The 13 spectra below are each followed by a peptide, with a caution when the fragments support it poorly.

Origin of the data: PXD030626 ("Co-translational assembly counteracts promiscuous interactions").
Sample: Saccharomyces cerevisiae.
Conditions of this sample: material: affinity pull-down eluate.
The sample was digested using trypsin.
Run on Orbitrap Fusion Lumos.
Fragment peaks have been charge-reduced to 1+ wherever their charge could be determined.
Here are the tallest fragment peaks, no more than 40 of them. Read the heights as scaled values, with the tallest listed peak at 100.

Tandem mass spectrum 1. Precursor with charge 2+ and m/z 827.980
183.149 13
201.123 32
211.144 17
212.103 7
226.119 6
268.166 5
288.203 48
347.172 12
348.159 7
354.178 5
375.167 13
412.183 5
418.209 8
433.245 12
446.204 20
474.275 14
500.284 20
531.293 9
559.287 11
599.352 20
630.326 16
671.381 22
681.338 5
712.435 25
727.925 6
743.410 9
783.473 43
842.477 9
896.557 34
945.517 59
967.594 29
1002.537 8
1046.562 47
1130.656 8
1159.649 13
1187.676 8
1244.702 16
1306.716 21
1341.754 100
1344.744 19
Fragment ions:
m/z 183.149: internal-IP-CO
m/z 201.123: b2
m/z 211.144: internal-IP
m/z 212.103: internal-PGG
m/z 268.166: internal-IPG
m/z 288.203: y2
m/z 375.167: internal-PGGY
m/z 446.204: internal-PGGYA
m/z 500.284: y4
m/z 559.287: internal-PGGYAL
m/z 599.352: y5
m/z 671.381: y13++
m/z 712.435: y6
m/z 727.925: y14++
m/z 783.473: y7
m/z 896.557: y8
m/z 967.594: y9
m/z 1130.656: y10
m/z 1187.676: y11
m/z 1244.702: y12
m/z 1341.754: y13
Likeliest peptide: SIIPGGYALAIVPDLR, probability 0.99
Protein: Uncharacterized protein YBR225W (YBR225W, P38321)

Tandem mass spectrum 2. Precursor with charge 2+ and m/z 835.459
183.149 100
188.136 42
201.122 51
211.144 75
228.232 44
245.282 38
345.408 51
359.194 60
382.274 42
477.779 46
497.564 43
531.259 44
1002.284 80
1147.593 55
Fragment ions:
m/z 201.122: b2
Likeliest peptide: ISQTLHVIGEETKSK, probability 0.60

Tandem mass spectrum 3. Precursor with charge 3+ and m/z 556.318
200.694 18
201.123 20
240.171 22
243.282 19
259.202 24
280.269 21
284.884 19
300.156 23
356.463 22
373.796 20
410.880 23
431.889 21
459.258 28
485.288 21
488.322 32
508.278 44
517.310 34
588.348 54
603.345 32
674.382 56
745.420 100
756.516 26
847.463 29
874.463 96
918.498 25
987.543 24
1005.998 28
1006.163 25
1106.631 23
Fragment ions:
m/z 300.156: b3
m/z 488.322: y4
m/z 603.345: y5
m/z 674.382: y6
m/z 745.420: y7
m/z 874.463: y8
m/z 987.543: y9
Likeliest peptide: EAVIGPIIEAADSIIR, probability 0.90
Protein: U3 small nucleolar RNA-associated protein 20 (UTP20, P35194)

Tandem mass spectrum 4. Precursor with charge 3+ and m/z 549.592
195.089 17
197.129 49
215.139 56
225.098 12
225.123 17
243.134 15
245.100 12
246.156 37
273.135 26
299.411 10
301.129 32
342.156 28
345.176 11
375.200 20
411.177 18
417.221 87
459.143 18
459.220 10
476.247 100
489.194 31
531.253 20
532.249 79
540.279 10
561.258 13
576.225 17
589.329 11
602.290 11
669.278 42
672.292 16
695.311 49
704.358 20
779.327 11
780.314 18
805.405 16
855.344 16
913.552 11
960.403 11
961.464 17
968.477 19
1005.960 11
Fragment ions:
m/z 345.176: y3-NH3
m/z 459.220: y4-NH3
m/z 476.247: y4
m/z 589.329: y5
m/z 602.290: y11-H2O++
m/z 695.311: b7-H2O
m/z 704.358: y6
m/z 805.405: y7
Likeliest peptide: NSSHSLSETDLNQSK, probability 0.90
Protein: Protein ECM21 (ECM21, P38167)

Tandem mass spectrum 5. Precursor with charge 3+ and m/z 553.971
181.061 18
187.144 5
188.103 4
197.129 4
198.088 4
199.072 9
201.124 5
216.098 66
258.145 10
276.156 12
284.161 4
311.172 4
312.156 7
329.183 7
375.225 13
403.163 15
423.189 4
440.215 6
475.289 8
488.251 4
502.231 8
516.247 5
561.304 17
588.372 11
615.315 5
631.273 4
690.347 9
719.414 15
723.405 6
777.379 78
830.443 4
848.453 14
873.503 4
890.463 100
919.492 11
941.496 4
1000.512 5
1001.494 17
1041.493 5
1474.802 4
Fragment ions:
m/z 475.289: y4
m/z 588.372: y5
m/z 719.414: y6
m/z 723.405: b7-H2O
m/z 830.443: y7-H2O
m/z 848.453: y7
m/z 919.492: y8
m/z 941.496: b9
Likeliest peptide: IKTPETAAEMINTIK, probability 0.90
Protein: Translation initiation factor eIF2B subunit alpha (GCN3, P14741)

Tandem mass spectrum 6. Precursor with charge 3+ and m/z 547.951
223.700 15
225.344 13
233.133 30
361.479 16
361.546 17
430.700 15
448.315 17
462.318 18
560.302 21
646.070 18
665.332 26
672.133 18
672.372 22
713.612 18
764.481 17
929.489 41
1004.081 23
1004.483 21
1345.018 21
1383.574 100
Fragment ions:
m/z 665.332: y12++
m/z 929.489: y8
Likeliest peptide: LAQANNTPTSRPPM(+15.99)K, probability 0.60

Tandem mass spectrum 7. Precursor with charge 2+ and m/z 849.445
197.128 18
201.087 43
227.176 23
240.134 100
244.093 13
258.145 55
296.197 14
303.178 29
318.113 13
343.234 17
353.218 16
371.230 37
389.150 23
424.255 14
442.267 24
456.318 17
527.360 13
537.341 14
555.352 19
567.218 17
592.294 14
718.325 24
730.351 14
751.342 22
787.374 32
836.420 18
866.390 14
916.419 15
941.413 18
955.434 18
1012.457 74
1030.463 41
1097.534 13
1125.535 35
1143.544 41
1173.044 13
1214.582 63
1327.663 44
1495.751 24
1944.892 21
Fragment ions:
m/z 227.176: internal-LL
m/z 240.134: b3-H2O
m/z 244.093: internal-NE
m/z 258.145: b3
m/z 343.234: a4
m/z 353.218: b4-H2O
m/z 371.230: b4
m/z 537.341: b6-H2O
m/z 555.352: b6
m/z 730.351: y7
m/z 787.374: y8
m/z 916.419: y9
m/z 1012.457: y10-H2O
m/z 1030.463: y10
m/z 1125.535: y11-H2O
m/z 1143.544: y11
m/z 1214.582: y12
m/z 1327.663: y13
m/z 1495.751: b15
Likeliest peptide: GSLLLAINEGHEGFGLA, probability 0.99
Protein: E3 ubiquitin-protein ligase TOM1 (TOM1, Q03280)

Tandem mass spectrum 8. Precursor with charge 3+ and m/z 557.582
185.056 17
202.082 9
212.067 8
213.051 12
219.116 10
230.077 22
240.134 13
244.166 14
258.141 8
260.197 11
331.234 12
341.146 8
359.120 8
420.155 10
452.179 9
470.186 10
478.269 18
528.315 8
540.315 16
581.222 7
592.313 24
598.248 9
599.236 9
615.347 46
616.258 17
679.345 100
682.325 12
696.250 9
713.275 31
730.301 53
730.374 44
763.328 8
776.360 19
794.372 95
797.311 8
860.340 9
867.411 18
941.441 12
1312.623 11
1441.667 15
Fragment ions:
m/z 202.082: a2
m/z 212.067: b2-H2O
m/z 213.051: b2-NH3
m/z 230.077: b2
m/z 260.197: y2
m/z 331.234: y3
m/z 359.120: b3
m/z 420.155: internal-SNM(+15.99)A
m/z 470.186: b4-NH3
m/z 478.269: y4
m/z 528.315: y5-CH4SO
m/z 592.313: y5
m/z 598.248: b5-H2O
m/z 599.236: b5-NH3
m/z 615.347: y6-CH4SO
m/z 616.258: b5
m/z 679.345: y6
m/z 713.275: b6-NH3
m/z 730.301: b6
m/z 730.374: y7-CH4SO
m/z 776.360: y7-H2O
m/z 794.372: y7
m/z 860.340: b7-NH3
m/z 941.441: y8
m/z 1312.623: y11
m/z 1441.667: y12
Likeliest peptide: DNEKENFDSNM(+15.99)AIK, probability 0.99
Protein: Nucleoporin NUP159 (NUP159, P40477)

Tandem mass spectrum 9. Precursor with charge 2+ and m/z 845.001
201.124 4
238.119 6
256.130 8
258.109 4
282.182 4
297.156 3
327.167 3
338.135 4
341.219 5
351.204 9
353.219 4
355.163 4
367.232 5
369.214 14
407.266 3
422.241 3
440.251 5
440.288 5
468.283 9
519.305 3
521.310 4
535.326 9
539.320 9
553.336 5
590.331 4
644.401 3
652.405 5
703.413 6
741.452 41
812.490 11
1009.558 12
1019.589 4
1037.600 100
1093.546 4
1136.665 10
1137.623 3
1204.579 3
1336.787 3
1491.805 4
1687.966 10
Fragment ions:
m/z 201.124: internal-SL
m/z 238.119: internal-PAS-H2O
m/z 256.130: internal-PAS
m/z 282.182: b3
m/z 297.156: internal-PQA
m/z 353.219: b4
m/z 369.214: internal-LPAS
m/z 407.266: internal-PPVL
m/z 422.241: b5-H2O
m/z 440.251: b5
m/z 468.283: internal-PASLV
m/z 519.305: y10++
m/z 535.326: b6-H2O
m/z 553.336: b6
m/z 590.331: internal-PQAPPV
m/z 644.401: y6
m/z 652.405: b7
m/z 741.452: y7
m/z 812.490: y8
m/z 1019.589: y10-H2O
m/z 1037.600: y10
m/z 1136.665: y11
m/z 1336.787: y13
Likeliest peptide: ALPASLVPQAPPVLTSK, probability 0.99
Protein: Ribosomal RNA small subunit methyltransferase NEP1 (EMG1, Q06287)

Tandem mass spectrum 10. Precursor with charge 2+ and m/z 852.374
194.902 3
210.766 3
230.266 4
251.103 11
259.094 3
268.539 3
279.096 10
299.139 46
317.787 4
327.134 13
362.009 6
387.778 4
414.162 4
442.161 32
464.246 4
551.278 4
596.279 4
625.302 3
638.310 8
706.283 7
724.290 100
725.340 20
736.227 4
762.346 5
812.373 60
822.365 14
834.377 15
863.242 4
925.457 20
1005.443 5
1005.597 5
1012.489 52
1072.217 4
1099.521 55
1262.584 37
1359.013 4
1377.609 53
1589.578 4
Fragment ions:
m/z 251.103: internal-YS
m/z 279.096: internal-YD
m/z 299.139: a2
m/z 327.134: b2
m/z 414.162: a3
m/z 442.161: b3
m/z 464.246: y4
m/z 551.278: y5
m/z 638.310: y6
m/z 725.340: y7
m/z 812.373: y8
m/z 925.457: y9
m/z 1012.489: y10
m/z 1099.521: y11
m/z 1262.584: y12
m/z 1377.609: y13
Likeliest peptide: YYDYSSLSSSSSTTR, probability 0.99
Protein: Protein ECM30 (ECM30, Q06673)

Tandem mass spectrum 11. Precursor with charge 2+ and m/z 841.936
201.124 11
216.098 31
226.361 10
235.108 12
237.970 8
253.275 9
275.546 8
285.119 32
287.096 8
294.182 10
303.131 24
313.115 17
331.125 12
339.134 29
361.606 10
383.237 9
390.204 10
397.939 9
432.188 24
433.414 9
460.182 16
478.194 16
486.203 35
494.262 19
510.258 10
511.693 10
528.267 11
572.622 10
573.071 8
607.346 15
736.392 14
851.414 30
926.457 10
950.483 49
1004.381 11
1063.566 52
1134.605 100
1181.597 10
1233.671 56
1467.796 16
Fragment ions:
m/z 216.098: b2
m/z 235.108: internal-SF
m/z 285.119: b3-H2O
m/z 294.182: y2
m/z 303.131: b3
m/z 432.188: b4-H2O
m/z 494.262: y4
m/z 607.346: y5
m/z 736.392: y6
m/z 851.414: y7
m/z 950.483: y8
m/z 1063.566: y9
m/z 1134.605: y10
m/z 1233.671: y11
Likeliest peptide: TNSFVALVDEIAEFK, probability 0.99
Protein: Protein DOP1 (DOP1, Q03921)

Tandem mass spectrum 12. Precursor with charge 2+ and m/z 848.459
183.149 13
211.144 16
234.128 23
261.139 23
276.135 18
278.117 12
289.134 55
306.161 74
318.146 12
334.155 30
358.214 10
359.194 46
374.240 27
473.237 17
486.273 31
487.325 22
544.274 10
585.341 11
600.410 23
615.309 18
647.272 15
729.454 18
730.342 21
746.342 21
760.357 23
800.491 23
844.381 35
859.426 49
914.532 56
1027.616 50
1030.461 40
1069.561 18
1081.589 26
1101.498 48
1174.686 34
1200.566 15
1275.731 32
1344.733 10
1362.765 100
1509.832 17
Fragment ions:
m/z 306.161: a2
m/z 334.155: b2
m/z 374.240: y3
m/z 487.325: y4
m/z 600.410: y5
m/z 729.454: y6
m/z 800.491: y7
m/z 914.532: y8
m/z 1027.616: y9
m/z 1174.686: y10
m/z 1275.731: y11
m/z 1362.765: y12
m/z 1509.832: y13
Likeliest peptide: WFSTFLNAELLNLK, probability 0.99
Protein: SRP-independent targeting protein 1 (SND1, Q04007)

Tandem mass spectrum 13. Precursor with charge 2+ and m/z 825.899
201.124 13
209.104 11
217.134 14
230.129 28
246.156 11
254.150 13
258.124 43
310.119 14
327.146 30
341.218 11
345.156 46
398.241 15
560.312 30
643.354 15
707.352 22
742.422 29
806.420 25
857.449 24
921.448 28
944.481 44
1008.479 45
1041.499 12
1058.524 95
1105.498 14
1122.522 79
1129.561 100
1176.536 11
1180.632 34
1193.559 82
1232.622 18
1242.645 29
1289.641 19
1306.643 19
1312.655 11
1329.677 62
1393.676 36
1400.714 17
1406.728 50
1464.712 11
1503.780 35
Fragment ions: no ion series assigned
Likeliest peptide: none found